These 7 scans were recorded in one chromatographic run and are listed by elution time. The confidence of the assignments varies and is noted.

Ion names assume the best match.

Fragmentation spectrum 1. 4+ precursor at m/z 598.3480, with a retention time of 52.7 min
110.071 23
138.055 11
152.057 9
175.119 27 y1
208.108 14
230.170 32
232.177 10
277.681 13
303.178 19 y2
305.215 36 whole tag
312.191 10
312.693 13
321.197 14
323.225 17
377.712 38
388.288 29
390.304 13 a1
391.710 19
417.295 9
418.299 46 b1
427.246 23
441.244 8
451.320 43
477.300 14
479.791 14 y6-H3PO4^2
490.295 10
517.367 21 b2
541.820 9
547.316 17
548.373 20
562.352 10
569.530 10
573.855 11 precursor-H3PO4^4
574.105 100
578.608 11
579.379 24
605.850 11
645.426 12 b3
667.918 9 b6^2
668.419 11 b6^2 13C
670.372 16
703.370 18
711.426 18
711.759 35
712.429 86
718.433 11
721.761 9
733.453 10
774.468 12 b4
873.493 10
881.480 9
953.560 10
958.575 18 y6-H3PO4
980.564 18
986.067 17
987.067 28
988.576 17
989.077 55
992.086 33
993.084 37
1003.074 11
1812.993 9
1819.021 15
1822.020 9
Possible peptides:
- [TMTpro]-LVQEQK[TMTpro]PK[TMTpro]GS[Phospho]QR	99%
Precursor error: -1.5 ppm
Bond coverage: 7 of 11
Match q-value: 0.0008
Source protein: Sister chromatid cohesion protein PDS5 homolog B (PDS5B, Q9NTI5)
Residues: 1237-1248
Organism: Homo sapiens

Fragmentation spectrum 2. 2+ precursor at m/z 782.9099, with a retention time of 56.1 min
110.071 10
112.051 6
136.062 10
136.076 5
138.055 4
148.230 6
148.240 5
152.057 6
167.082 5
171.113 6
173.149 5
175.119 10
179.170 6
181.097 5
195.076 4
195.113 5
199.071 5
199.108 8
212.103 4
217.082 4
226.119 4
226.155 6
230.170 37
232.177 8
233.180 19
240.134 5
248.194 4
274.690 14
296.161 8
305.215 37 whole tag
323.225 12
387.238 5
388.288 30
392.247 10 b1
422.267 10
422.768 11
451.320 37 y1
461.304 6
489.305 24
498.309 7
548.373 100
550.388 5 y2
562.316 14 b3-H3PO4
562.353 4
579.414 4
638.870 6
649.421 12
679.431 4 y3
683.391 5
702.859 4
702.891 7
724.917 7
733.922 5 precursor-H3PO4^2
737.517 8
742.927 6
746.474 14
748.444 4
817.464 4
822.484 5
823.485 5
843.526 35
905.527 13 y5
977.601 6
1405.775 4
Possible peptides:
- [TMTpro]-SST[Phospho]PEEVK[TMTpro]	70%
- [TMTpro]-SS[Phospho]TPEEVK[TMTpro]	20%
The peaks do not settle the modification site.
Source protein: Cofilin-1 (CFL1, P23528)
Residues: 23-30
Organism: Homo sapiens

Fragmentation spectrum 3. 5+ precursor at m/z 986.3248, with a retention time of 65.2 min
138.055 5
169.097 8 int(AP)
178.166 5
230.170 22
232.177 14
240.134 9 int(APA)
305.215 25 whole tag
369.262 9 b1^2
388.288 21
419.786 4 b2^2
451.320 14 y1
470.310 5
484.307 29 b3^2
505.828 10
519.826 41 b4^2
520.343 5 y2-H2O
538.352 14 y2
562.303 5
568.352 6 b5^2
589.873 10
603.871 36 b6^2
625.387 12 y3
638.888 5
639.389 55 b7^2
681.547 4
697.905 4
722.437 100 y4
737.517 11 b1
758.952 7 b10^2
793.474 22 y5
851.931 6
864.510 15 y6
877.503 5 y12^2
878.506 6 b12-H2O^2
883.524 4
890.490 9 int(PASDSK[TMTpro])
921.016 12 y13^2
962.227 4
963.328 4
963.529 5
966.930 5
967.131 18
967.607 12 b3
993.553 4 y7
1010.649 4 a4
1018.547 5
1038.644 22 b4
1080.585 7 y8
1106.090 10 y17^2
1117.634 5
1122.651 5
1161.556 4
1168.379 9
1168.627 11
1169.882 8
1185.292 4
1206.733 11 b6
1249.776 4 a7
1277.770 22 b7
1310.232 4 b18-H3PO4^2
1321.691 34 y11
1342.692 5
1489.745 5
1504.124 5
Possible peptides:
- [TMTpro]-K[TMTpro]TEAPAAPAAQETK[TMTpro]S[Phospho]DGAPASDSK[TMTpro]PGSSEAAPSSK[TMTpro]	60%
- [TMTpro]-K[TMTpro]TEAPAAPAAQET[Phospho]K[TMTpro]SDGAPASDSK[TMTpro]PGSSEAAPSSK[TMTpro]	30%
The peaks do not settle the modification site.
Source protein: Brain acid soluble protein 1 (BASP1, P80723)
Residues: 150-184
Organism: Homo sapiens

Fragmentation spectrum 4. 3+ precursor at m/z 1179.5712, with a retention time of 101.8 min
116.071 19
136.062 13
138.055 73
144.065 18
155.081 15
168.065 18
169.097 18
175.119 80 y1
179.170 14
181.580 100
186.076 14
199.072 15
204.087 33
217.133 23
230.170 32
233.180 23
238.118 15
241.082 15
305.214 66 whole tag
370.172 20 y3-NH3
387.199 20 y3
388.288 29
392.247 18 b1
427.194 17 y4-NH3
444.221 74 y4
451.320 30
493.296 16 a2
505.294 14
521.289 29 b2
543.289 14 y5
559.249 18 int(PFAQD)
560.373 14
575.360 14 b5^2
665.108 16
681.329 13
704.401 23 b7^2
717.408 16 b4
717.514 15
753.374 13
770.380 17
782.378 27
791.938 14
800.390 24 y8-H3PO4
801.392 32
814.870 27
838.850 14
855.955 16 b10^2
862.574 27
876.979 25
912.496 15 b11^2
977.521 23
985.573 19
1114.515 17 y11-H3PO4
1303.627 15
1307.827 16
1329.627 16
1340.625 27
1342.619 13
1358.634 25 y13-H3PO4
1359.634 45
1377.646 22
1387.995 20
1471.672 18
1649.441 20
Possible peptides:
- [TMTpro]-SEPVK[TMTpro]EESSELEQPFAQDTS[Phospho]SVGPDR	40%
- [TMTpro]-SEPVK[TMTpro]EESSELEQPFAQDT[Phospho]SSVGPDR	30%
- [TMTpro]-SEPVK[TMTpro]EESSELEQPFAQDTSS[Phospho]VGPDR	25%
The peaks do not settle the modification site.

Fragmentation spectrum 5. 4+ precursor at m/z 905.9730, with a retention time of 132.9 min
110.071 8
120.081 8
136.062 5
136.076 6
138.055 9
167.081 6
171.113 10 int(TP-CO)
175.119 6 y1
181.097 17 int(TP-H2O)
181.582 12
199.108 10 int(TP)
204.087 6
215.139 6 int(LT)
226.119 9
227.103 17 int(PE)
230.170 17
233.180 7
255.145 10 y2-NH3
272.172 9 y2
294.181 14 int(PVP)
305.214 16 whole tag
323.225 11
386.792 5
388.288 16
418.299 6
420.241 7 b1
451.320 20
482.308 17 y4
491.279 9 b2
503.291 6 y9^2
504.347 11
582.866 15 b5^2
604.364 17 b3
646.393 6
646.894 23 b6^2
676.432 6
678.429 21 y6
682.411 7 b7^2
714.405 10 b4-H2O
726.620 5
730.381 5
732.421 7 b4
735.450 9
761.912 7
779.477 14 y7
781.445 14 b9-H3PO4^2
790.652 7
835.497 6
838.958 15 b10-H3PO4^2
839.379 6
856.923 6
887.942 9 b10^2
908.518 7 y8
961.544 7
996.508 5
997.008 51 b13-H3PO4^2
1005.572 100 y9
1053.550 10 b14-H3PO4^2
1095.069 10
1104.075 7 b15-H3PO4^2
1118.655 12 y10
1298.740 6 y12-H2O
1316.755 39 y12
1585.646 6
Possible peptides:
- [TMTpro]-DAIQK[TMTpro]QAS[Phospho]EDSNDLTPTLPETPVPLPR	98%
Precursor error: -0.1 ppm
Bond coverage: 17 of 26
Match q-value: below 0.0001
Source protein: Arf-GAP with SH3 domain, ANK repeat and PH domain-containing protein 1 (ASAP1, Q9ULH1)
Residues: 1034-1060
Organism: Homo sapiens

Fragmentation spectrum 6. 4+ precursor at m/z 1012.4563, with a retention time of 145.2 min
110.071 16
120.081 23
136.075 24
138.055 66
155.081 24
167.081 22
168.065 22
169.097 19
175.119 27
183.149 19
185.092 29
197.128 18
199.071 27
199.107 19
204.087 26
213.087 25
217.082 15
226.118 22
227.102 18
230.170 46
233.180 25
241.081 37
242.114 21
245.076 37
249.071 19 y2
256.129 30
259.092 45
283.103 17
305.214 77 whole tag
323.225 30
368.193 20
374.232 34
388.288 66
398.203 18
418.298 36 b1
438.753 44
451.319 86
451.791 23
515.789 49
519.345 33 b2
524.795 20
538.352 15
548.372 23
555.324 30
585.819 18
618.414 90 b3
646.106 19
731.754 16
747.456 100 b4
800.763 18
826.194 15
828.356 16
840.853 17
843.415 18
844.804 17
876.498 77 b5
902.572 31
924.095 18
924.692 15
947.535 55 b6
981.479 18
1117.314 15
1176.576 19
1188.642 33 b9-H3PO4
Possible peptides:
- [TMTpro]-LTVEEATAS[Phospho]VSEGGGLQGISM[Oxidation]K[TMTpro]DSDEEDEEDD	40%
- [TMTpro]-LTVEEAT[Phospho]ASVSEGGGLQGISM[Oxidation]K[TMTpro]DSDEEDEEDD	35%
- [TMTpro]-LTVEEATASVS[Phospho]EGGGLQGISM[Oxidation]K[TMTpro]DSDEEDEEDD	5%
The peaks do not settle the modification site.

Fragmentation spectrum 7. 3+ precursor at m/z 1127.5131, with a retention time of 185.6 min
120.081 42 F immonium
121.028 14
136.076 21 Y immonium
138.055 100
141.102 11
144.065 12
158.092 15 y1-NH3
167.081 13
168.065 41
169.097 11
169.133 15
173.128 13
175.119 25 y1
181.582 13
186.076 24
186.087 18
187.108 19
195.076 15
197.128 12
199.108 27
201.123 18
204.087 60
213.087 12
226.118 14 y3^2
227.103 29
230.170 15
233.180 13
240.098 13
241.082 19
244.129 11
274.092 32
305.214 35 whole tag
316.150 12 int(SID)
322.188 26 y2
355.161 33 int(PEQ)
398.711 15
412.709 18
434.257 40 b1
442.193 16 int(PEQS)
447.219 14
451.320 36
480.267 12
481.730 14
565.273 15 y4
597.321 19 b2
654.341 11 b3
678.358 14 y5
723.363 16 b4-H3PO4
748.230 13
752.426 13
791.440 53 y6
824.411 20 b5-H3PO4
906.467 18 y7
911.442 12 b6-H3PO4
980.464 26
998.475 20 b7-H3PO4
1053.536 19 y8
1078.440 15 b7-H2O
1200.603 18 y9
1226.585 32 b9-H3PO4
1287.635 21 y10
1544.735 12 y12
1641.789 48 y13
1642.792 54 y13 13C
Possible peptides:
- [TMTpro]-EYGS[Phospho]TSSIDVQGMPEQSFFDILNEFR	75%
- [TMTpro]-EYGST[Phospho]SSIDVQGMPEQSFFDILNEFR	15%
- [TMTpro]-EYGSTS[Phospho]SIDVQGMPEQSFFDILNEFR	5%
The peaks do not settle the modification site.
Source protein: Signal-induced proliferation-associated 1-like protein 3 (SIPA1L3, O60292)
Residues: 201-226
Organism: Homo sapiens

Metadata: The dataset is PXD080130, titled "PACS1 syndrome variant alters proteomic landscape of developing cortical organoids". The material is from Homo sapiens. The proteins had been digested by trypsin. Which instrument and fragmentation? Orbitrap Fusion Lumos and HCD.